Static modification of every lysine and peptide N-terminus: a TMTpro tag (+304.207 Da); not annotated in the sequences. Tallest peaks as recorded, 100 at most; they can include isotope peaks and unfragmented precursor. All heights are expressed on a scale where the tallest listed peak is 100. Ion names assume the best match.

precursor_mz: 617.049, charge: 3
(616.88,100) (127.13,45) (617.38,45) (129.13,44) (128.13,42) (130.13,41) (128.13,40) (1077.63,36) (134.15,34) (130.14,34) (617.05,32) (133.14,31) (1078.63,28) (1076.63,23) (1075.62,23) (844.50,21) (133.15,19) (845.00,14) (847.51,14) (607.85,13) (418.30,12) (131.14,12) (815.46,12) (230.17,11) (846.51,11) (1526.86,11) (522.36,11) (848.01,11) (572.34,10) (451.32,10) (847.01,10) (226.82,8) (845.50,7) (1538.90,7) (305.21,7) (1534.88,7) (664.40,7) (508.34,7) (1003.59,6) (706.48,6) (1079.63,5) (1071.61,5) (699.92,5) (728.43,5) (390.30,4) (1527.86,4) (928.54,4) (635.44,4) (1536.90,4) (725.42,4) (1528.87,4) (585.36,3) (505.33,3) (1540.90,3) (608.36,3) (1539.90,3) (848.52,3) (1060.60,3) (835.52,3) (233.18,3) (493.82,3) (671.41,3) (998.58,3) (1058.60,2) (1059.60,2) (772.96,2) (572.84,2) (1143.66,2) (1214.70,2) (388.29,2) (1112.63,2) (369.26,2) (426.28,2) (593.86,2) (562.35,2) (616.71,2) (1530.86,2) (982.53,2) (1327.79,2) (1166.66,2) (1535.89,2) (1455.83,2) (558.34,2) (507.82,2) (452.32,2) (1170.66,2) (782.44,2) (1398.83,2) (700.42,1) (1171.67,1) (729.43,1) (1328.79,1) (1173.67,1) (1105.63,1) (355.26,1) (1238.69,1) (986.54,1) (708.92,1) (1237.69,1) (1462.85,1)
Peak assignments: [(127.13, "reporter ion"), (128.13, "reporter ion"), (128.13, "reporter ion"), (129.13, "reporter ion"), (130.13, "reporter ion"), (130.14, "reporter ion"), (131.14, "reporter ion"), (133.14, "reporter ion"), (133.15, "reporter ion"), (134.15, "reporter ion"), (305.21, "tag ion"), (369.26, "b1^2+"), (426.28, "b2^2+"), (451.32, "y1"), (452.32, "y1 iso1"), (505.33, "y2-NH3"), (507.82, "b3^2+"), (522.36, "y2"), (572.34, "b4^2+"), (572.84, "b4^2+ iso1"), (607.85, "b5^2+"), (608.36, "b5^2+ iso1"), (617.05, "prec^3+"), (617.38, "prec^3+ iso1"), (635.44, "y3"), (664.40, "b6^2+"), (699.92, "b7^2+"), (700.42, "b7^2+ iso1"), (706.48, "y4"), (835.52, "y5"), (998.58, "y6"), (1112.63, "y7"), (1143.66, "b4"), (1214.70, "b5"), (1327.79, "b6"), (1328.79, "b6 iso1"), (1398.83, "b7")]
Leading candidate: KNYEAIAK
Confidence: very strong, 99%
Chemical formula: C66[13C]21H144N14[15N]6O22 | Intensity explained: 52% | Backbone bonds with an ion: 7 of 7 | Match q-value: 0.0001 | Source protein: RNA polymerase sigma-54 factor (rpoN, Q6MPK9) | Position in protein: 229-236 | Neutral mass: 1848.125 Da

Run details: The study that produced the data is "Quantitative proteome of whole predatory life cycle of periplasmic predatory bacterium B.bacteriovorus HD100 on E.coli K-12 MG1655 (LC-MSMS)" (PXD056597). Origin (species): Bdellovibrio bacteriovorus HD100. Conditions of this sample: strain: HD100 and K-12 MG1655; material: cell pellet; genotype: wild type; medium: Ca/HEPES buffer. Proteolysis: trypsin. Recorded on Orbitrap Fusion Lumos.